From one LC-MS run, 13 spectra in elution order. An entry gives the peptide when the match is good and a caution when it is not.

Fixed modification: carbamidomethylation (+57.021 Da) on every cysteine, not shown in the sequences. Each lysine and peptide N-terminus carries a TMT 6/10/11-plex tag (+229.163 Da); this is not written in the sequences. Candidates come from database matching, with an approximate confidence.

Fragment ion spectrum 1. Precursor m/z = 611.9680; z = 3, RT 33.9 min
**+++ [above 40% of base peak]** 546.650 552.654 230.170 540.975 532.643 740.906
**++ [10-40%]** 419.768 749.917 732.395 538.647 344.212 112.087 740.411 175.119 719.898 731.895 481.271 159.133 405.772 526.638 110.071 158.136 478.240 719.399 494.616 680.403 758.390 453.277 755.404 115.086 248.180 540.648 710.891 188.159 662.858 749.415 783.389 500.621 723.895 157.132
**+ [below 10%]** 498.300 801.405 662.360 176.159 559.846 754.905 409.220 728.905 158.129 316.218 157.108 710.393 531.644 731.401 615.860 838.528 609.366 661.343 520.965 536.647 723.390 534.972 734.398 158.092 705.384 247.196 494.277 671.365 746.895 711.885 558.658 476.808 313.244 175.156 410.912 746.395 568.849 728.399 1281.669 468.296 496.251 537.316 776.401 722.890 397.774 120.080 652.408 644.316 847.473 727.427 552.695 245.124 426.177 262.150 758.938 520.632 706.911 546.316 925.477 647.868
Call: NHKPS(ph)RS(ph)FSR (confidence 90%)
Modifications: phosphorylation on S5 and phosphorylation on S7
Calculated mass: 1832.8854 Da
Precursor error: -1.7 ppm
What each peak is: {"230.170": "intact tag", "419.768": "b3++", "344.212": "b1+", "112.087": "imm(R-NH3)", "175.119": "y1+", "481.271": "b2+", "110.071": "imm(H)", "478.240": "y4-H3PO4+", "453.277": "a2+", "409.220": "y3+", "316.218": "a1+", "157.108": "y1-H2O+", "838.528": "b3+", "158.092": "y1-NH3+", "468.296": "b4++", "120.080": "imm(F)", "245.124": "y2-NH3+", "262.150": "y2+"}

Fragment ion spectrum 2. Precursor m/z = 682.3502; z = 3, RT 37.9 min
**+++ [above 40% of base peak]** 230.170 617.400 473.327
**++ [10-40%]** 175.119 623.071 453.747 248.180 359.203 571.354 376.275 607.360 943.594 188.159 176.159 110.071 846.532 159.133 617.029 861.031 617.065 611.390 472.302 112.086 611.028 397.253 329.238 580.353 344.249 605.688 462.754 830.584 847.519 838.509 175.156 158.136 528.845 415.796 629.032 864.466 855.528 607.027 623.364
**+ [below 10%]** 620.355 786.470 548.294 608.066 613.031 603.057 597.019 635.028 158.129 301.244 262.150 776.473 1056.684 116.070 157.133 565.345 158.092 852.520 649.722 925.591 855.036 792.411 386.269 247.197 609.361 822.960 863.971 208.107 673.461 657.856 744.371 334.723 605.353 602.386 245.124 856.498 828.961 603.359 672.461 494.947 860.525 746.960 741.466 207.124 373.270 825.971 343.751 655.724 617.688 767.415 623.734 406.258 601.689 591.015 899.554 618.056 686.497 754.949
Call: VKSST(ph)PPRQS(ph)PSR (confidence 65%); else VKS(ph)STPPRQS(ph)PSR (confidence 10%); else VKSS(ph)TPPRQS(ph)PSR (confidence 10%)
Localization is not certain.
What each peak is for the leading candidate: {"230.170": "intact tag", "175.119": "y1+", "453.747": "y8-H3PO4++", "359.203": "y3+", "943.594": "b5-H3PO4+", "472.302": "b5-H3PO4++", "112.086": "imm(R-NH3)", "329.238": "b1+", "301.244": "a1+", "262.150": "y2+", "158.092": "y1-NH3+", "245.124": "y2-NH3+", "343.751": "b2++", "686.497": "b2+"}

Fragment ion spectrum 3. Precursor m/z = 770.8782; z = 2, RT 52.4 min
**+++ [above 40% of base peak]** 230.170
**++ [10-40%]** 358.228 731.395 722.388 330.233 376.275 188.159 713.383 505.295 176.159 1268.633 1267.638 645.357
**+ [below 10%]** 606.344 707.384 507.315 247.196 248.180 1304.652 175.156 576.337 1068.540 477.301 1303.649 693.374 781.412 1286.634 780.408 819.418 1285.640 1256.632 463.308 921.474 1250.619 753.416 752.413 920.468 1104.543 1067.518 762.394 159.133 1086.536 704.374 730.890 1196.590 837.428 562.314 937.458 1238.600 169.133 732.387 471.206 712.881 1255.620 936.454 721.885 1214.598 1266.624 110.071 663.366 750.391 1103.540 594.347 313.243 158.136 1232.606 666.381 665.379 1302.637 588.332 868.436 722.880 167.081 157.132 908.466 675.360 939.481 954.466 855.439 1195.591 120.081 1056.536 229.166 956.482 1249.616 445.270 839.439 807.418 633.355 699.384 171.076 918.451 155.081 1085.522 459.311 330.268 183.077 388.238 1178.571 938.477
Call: QFTSSS(ph)SMK (confidence 75%); else QFTSSSS(ph)MK (confidence 20%)
Localization is not certain.
What each peak is for the leading candidate: {"230.170": "intact tag", "358.228": "b1+", "330.233": "a1+", "376.275": "y1+", "505.295": "b2+", "606.344": "b3+", "507.315": "y2+", "576.337": "y3-H2O+", "477.301": "a2+", "693.374": "b4+", "780.408": "b5+", "752.413": "a5+", "762.394": "b5-H2O+", "837.428": "y6-H3PO4+", "937.458": "b7-H3PO4+ isotope", "936.454": "b7-H3PO4+", "721.885": "p-H3PO4++", "663.366": "y4-H3PO4+", "594.347": "y3+", "665.379": "a4+", "588.332": "b3-H2O+", "675.360": "b4-H2O+", "120.081": "imm(F)", "938.477": "y7-H3PO4+"}

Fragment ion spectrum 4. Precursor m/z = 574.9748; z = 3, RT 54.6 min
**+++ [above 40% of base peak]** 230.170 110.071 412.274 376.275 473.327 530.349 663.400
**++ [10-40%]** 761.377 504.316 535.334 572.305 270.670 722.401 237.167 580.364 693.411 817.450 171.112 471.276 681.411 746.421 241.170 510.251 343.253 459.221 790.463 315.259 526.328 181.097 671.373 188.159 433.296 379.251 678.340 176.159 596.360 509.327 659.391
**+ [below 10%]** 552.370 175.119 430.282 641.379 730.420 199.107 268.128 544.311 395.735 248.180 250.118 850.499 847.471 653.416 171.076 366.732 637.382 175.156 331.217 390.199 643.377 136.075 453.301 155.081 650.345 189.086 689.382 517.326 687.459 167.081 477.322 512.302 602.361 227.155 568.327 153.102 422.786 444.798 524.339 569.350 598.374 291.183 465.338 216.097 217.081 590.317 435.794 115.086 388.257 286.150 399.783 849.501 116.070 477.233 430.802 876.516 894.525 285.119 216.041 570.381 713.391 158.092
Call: LS(ph)PATPTSEGPK (confidence 99%)
Modifications: phosphorylation on S2
Calculated mass: 1721.9007 Da
Precursor error: +1.1 ppm
What each peak is: {"230.170": "intact tag", "412.274": "b2-H3PO4+", "376.275": "y1+", "473.327": "y2+", "530.349": "y3+", "761.377": "b5-H2O+", "237.167": "y2++", "580.364": "b4-H3PO4+", "681.411": "b5-H3PO4+", "746.421": "y5+", "510.251": "b2+", "343.253": "b1+", "315.259": "a1+", "678.340": "b4+", "509.327": "b3-H3PO4+", "659.391": "y4+", "641.379": "y4-H2O+", "847.471": "y6+", "650.345": "a4+"}

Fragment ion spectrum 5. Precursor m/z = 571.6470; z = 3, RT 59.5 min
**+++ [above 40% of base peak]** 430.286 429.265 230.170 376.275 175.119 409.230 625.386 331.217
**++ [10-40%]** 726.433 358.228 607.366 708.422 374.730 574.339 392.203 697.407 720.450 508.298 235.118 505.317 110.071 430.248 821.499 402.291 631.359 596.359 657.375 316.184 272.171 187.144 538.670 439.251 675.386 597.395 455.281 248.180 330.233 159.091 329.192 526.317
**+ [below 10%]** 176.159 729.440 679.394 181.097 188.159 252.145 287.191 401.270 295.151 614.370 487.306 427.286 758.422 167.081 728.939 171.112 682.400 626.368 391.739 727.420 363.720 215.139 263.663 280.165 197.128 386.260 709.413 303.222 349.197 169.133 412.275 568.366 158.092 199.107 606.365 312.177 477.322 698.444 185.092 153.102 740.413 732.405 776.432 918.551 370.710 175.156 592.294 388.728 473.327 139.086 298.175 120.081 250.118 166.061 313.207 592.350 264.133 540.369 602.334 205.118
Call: TVPST(ph)PTLVVPHR (confidence 90%); else TVPS(ph)TPTLVVPHR (confidence 5%)
Localization is not certain.
Modifications: phosphorylation on T5
Calculated mass: 1711.9225 Da
Precursor error: -1.9 ppm
What each peak is for the leading candidate: {"430.286": "b2+", "230.170": "intact tag", "175.119": "y1+", "409.230": "y3+", "331.217": "b1+", "607.366": "y5+", "392.203": "y3-NH3+", "697.407": "b5-H3PO4+", "720.450": "y6+", "508.298": "y4+", "110.071": "imm(H)", "821.499": "y7+", "402.291": "a2+", "596.359": "b4-H2O+", "295.151": "y2-NH3+", "614.370": "b4+", "303.222": "a1+", "412.275": "b2-H2O+", "158.092": "y1-NH3+", "312.177": "y2+", "918.551": "y8+", "205.118": "y3++"}

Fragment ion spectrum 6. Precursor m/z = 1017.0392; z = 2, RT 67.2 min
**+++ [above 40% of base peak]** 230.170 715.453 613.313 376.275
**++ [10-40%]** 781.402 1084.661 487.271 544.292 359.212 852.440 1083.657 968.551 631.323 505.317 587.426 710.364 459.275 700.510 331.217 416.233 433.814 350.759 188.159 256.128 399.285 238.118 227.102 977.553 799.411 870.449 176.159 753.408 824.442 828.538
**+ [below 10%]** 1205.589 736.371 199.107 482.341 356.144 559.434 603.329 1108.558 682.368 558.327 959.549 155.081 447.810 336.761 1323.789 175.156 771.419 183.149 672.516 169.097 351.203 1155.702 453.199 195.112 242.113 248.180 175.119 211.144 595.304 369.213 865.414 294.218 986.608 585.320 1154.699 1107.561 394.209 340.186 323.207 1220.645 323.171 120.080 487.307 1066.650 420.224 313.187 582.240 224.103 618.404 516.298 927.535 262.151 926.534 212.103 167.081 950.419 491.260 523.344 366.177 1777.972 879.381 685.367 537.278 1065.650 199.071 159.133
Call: EGAGS(ph)PAAPGTLPLEK (confidence 99%)
Modifications: phosphorylation on S5
Calculated mass: 2032.0648 Da
Precursor error: -0.5 ppm
What each peak is: {"230.170": "intact tag", "715.453": "y4+", "613.313": "b5-H3PO4+", "376.275": "y1+", "781.402": "b7-H3PO4+", "1084.661": "y8+ isotope", "487.271": "b3+", "544.292": "b4+", "359.212": "b1+", "852.440": "b8-H3PO4+", "1083.657": "y8+", "505.317": "y2+", "710.364": "b6-H3PO4+", "459.275": "a3+", "331.217": "a1+", "416.233": "b2+", "256.128": "PGT internal", "238.118": "PGT-H2O internal", "828.538": "y5+", "155.081": "PG internal", "183.149": "LP-CO internal", "169.097": "PA internal", "1155.702": "y9+ isotope", "211.144": "LP internal", "369.213": "PGTL internal", "986.608": "y7+", "1154.699": "y9+", "1107.561": "b11-H3PO4+", "394.209": "PAAPG internal", "340.186": "PLE internal", "1220.645": "b12-H3PO4+", "487.307": "y2-H2O+", "1066.650": "y8-H2O+ isotope", "618.404": "y3+", "516.298": "a4+", "950.419": "b8+", "879.381": "b7+", "1065.650": "y8-H2O+"}

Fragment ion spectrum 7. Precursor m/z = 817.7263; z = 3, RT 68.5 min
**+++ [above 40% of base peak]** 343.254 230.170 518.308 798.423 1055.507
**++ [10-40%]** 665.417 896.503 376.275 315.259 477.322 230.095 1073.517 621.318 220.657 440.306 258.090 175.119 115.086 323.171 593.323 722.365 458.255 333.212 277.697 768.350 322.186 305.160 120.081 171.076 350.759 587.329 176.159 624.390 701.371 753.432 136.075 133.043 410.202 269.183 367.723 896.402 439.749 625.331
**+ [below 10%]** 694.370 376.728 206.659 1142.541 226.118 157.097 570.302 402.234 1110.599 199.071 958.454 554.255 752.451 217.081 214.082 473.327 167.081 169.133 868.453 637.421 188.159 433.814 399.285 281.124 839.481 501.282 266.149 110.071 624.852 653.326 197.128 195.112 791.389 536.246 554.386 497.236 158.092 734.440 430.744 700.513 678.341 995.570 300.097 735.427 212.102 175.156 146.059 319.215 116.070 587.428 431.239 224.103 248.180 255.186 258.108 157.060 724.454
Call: LPPQSSGVDTSPCPNS(ph)PVFR (confidence 99%)
Modifications: phosphorylation on S16
Calculated mass: 2450.1504 Da
Precursor error: +2.7 ppm
What each peak is: {"343.254": "b1+", "230.170": "intact tag", "518.308": "y4+", "798.423": "y7-H3PO4+", "1055.507": "y9-H3PO4+", "665.417": "b4+", "896.503": "b7+", "315.259": "a1+", "440.306": "b2+", "175.119": "y1+", "323.171": "PPQ internal", "322.186": "y2+", "305.160": "y2-NH3+", "120.081": "imm(F)", "587.329": "y5-H3PO4+", "701.371": "y6-H3PO4+", "133.043": "imm(C(cam))", "410.202": "PPQS internal", "896.402": "y7+", "1142.541": "y10-H3PO4+", "1110.599": "b9+", "958.454": "y8-H3PO4+", "554.255": "PPQSSG internal", "752.451": "b5+", "637.421": "a4+", "839.481": "b6+", "501.282": "y4-NH3+", "497.236": "PPQSS internal", "158.092": "y1-NH3+", "734.440": "b5-H2O+", "995.570": "b8+", "735.427": "b5-NH3+", "724.454": "a5+"}

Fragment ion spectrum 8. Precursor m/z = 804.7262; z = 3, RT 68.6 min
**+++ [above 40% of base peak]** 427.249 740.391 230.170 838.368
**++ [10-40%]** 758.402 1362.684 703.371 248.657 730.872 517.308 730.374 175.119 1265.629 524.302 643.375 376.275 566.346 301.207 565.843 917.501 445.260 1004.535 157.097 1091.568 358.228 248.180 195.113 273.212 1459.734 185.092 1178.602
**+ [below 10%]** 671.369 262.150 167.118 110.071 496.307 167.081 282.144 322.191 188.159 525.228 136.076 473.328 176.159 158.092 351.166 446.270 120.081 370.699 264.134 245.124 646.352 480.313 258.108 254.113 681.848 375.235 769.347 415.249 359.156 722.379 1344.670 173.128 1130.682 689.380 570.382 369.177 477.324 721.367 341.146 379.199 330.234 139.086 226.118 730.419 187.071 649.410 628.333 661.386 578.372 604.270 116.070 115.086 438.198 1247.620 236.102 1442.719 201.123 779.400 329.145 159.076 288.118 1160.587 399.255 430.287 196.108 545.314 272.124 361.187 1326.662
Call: AGS(ph)PFSPPPSSSSLTGEAAISR (confidence 98%)
Modifications: phosphorylation on S3
Calculated mass: 2411.1573 Da
Precursor error: -0.2 ppm
What each peak is: {"427.249": "b3-H3PO4+", "230.170": "intact tag", "838.368": "b6-H2O+", "758.402": "b6-H3PO4+", "1362.684": "y14+", "703.371": "y7+", "730.872": "y15++ isotope", "517.308": "y5+", "730.374": "y15++", "175.119": "y1+", "1265.629": "y13+", "524.302": "b4-H3PO4+", "301.207": "b1+", "917.501": "y9+", "1004.535": "y10+", "157.097": "SP-CO internal", "1091.568": "y11+", "358.228": "b2+", "195.113": "PP internal", "273.212": "a1+", "1459.734": "y15+", "185.092": "SP internal", "1178.602": "y12+", "671.369": "b5-H3PO4+", "262.150": "y2+", "167.118": "PP-CO internal", "167.081": "SP-H2O internal", "282.144": "SPP internal", "525.228": "b3+", "158.092": "y1-NH3+", "446.270": "y4+", "120.081": "imm(F)", "264.134": "SPP-H2O internal", "245.124": "y2-NH3+", "646.352": "y6+", "258.108": "GEA internal", "254.113": "PSS-H2O internal", "681.848": "y14++", "375.235": "y3+", "769.347": "b5+", "359.156": "PSSS internal", "1344.670": "y14-H2O+", "173.128": "SL-CO internal", "369.177": "PPSS internal", "721.367": "y15-H2O++", "379.199": "SPPP internal", "330.234": "a2+", "187.071": "GE internal", "604.270": "b4-H2O+", "1247.620": "y13-H2O+", "1442.719": "y15-NH3+", "201.123": "SL internal", "329.145": "GEAA internal", "159.076": "TG internal", "288.118": "TGE internal", "1160.587": "y12-H2O+", "272.124": "PSS internal"}

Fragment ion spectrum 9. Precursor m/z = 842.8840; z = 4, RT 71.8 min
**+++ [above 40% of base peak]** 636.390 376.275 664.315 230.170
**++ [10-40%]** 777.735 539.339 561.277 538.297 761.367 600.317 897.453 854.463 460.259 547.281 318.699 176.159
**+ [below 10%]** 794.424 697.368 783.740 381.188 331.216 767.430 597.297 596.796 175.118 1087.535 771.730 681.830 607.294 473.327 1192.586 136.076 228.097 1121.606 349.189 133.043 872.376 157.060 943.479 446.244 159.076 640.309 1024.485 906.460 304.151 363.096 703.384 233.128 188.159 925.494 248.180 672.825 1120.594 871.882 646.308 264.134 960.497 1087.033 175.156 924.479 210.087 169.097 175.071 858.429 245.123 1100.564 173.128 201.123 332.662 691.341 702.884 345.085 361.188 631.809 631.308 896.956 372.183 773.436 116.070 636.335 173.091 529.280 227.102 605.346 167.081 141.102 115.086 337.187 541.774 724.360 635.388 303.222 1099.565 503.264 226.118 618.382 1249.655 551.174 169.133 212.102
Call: TEM(ox)GPPPS(ph)PASTCSDASSIASSASMPYK (confidence 99%)
Modifications: oxidation on M3 and phosphorylation on S8
Calculated mass: 3367.5065 Da
Precursor error: +0.1 ppm
What each peak is: {"636.390": "y3+", "376.275": "y1+", "664.315": "b4+", "230.170": "intact tag", "539.339": "y2+", "761.367": "b5+", "600.317": "b4-CH4SO+", "854.463": "y5+", "460.259": "b2+", "318.699": "y3++", "794.424": "b6-CH4SO+", "697.368": "b5-CH4SO+", "331.216": "b1+", "767.430": "y4+", "607.294": "b3+", "1192.586": "b10-H3PO4+", "136.076": "imm(Y)", "133.043": "imm(C(cam))", "1024.485": "b8-H3PO4+", "363.096": "CSD internal", "925.494": "y6+", "646.308": "b4-H2O+", "1100.564": "y8+ isotope", "345.085": "CSD-H2O internal", "541.774": "y8-NH3++", "303.222": "a1+", "1099.565": "y8+", "618.382": "y3-H2O+"}

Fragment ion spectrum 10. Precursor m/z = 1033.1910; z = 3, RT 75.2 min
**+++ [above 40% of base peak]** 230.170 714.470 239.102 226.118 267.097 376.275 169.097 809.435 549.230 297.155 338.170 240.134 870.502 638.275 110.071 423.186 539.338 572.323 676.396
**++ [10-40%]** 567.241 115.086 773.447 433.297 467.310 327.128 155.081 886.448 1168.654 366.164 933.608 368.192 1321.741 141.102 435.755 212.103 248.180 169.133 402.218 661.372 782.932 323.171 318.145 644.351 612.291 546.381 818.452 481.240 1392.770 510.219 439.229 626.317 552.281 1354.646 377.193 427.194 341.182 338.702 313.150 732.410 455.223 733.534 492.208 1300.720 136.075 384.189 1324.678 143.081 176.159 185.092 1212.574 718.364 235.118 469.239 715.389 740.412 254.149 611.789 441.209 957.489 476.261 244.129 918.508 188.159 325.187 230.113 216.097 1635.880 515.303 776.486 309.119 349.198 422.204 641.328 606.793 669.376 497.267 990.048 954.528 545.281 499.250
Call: GDLGPAS(ph)PSQELGSQPVPGGDGAPALGK (confidence 90%)
Modifications: phosphorylation on S7
Calculated mass: 3096.5535 Da
Precursor error: -0.7 ppm
What each peak is: {"230.170": "intact tag", "714.470": "y5+", "376.275": "y1+", "809.435": "b7-H3PO4+", "572.323": "b4+", "433.297": "y2+", "1168.654": "y11+", "402.218": "b2+", "546.381": "y3+", "740.412": "b6+", "515.303": "b3+", "669.376": "b5+"}

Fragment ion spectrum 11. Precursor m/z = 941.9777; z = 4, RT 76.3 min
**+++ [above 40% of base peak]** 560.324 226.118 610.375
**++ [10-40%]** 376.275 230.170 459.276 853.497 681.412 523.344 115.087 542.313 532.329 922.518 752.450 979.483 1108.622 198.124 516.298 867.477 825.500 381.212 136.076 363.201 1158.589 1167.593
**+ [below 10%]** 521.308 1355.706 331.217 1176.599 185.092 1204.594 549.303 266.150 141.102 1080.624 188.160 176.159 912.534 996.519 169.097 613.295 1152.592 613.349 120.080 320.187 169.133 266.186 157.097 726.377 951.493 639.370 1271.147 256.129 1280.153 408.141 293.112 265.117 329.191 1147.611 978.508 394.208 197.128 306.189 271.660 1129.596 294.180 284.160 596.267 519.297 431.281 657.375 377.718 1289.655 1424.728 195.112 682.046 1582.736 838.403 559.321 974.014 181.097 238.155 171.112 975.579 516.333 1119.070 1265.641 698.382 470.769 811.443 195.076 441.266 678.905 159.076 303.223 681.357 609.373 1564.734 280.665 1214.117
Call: TQTPPVSPAPQPTEERLPSS(ph)PVYEDAASFK (confidence 80%); else TQTPPVSPAPQPTEERLPS(ph)SPVYEDAASFK (confidence 10%); else TQTPPVSPAPQPT(ph)EERLPSSPVYEDAASFK (confidence 5%)
Localization is not certain.
What each peak is for the leading candidate: {"560.324": "b3+", "226.118": "PQ internal", "610.375": "y3+", "376.275": "y1+", "230.170": "intact tag", "459.276": "b2+", "853.497": "b6+", "681.412": "y4+", "523.344": "y2+", "542.313": "b3-H2O+", "532.329": "a3+", "922.518": "b7-H2O+", "752.450": "y5+", "1108.622": "b9+", "198.124": "PQ-CO internal", "867.477": "y6+", "825.500": "a6+", "381.212": "PPVS internal", "136.076": "imm(Y)", "1167.593": "y19-H3PO4++", "1355.706": "y10+", "331.217": "b1+", "185.092": "SP internal", "549.303": "PPVSPA internal", "266.150": "PAP internal", "141.102": "PA-CO internal", "1080.624": "a9+", "996.519": "y7+", "169.097": "PA internal", "613.295": "PTEER internal", "120.080": "imm(F)", "169.133": "PV-CO internal", "157.097": "SP-CO internal", "726.377": "PTEERL internal", "639.370": "b4-H2O+", "256.129": "SPA internal", "1280.153": "y21-H3PO4++", "408.141": "YED internal", "293.112": "YE internal", "265.117": "YE-CO internal", "978.508": "y7-H2O+", "394.208": "PAPQ internal", "197.128": "PV internal", "294.180": "PPV internal", "284.160": "PVS internal", "431.281": "a2+", "657.375": "b4+", "1424.728": "y11-H3PO4+", "195.112": "PP internal", "1119.070": "y18-H3PO4++", "441.266": "b2-H2O+", "159.076": "AS internal", "303.223": "a1+"}

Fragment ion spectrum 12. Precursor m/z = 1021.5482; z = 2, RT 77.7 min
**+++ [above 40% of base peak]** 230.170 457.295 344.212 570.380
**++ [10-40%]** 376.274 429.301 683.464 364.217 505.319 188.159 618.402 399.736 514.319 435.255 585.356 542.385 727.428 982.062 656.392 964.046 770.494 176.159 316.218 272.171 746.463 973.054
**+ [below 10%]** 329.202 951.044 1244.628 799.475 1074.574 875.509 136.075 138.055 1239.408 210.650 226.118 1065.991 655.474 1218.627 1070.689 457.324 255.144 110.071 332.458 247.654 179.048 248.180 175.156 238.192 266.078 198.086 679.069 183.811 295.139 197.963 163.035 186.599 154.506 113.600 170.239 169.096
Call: NLLLST(ph)SEEQIEK (confidence 60%); else NLLLSTS(ph)EEQIEK (confidence 35%)
Localization is not certain.
What each peak is for the leading candidate: {"230.170": "intact tag", "457.295": "b2+", "344.212": "b1+", "570.380": "b3+", "376.274": "y1+", "429.301": "a2+", "683.464": "b4+", "505.319": "y2+", "618.402": "y3+", "542.385": "a3+", "770.494": "b5+", "316.218": "a1+", "746.463": "y4+", "875.509": "y5+"}

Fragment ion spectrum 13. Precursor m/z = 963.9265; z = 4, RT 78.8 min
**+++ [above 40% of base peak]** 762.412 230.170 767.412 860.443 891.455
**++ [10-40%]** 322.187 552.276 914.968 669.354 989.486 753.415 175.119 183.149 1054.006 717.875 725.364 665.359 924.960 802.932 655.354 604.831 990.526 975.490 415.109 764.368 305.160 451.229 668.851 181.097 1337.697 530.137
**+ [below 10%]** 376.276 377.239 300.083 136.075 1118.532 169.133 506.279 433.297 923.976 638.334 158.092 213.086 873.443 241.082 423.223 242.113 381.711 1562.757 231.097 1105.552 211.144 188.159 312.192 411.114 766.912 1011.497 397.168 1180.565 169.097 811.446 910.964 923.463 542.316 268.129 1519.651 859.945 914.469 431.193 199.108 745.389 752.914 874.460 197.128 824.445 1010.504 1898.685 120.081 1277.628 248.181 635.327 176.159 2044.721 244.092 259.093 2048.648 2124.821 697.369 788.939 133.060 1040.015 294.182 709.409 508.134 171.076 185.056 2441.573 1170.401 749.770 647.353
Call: FEEESKEPVADEEEEDS(ph)DDDVEPITEFR (confidence 99%)
Modifications: phosphorylation on S17
Calculated mass: 3851.6716 Da
Precursor error: +1.4 ppm
What each peak is: {"762.412": "y6+", "230.170": "intact tag", "767.412": "b9++", "860.443": "b11++", "891.455": "y7+", "322.187": "y2+", "552.276": "y4+", "669.354": "b7++", "989.486": "b13++", "175.119": "y1+", "183.149": "PI-CO internal", "1054.006": "b14++", "717.875": "b8++", "665.359": "y5+", "924.960": "b12++", "802.932": "b10++", "604.831": "b6++", "990.526": "y8+", "764.368": "b4+", "305.160": "y2-NH3+", "451.229": "y3+", "1337.697": "b7+", "377.239": "b1+", "1118.532": "b15++", "169.133": "PV-CO internal", "506.279": "b2+", "158.092": "y1-NH3+", "213.086": "TE-H2O internal", "873.443": "y7-H2O+", "241.082": "EE-H2O internal", "381.711": "y6++", "231.097": "TE internal", "1105.552": "y9+", "211.144": "PI internal", "312.192": "PIT internal", "268.129": "y4-NH3++", "1519.651": "y13-H3PO4+", "745.389": "y6-NH3+", "197.128": "PV internal", "120.081": "imm(F)", "635.327": "b3+", "259.093": "EE internal", "294.182": "PIT-H2O internal", "647.353": "y5-H2O+"}

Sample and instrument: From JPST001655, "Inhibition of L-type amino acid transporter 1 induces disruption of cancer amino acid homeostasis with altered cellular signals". The origin of the sample is Homo sapiens. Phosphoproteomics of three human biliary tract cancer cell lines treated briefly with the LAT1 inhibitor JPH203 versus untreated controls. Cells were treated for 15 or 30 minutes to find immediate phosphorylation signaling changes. Conditions of this sample: material: biliary tract cancer cells; strain: KKU-213; time: 30 min; extract: Fe(III)-IMAC phosphopeptide enrichment. The digest was prepared with trypsin. Instrument: Q Exactive.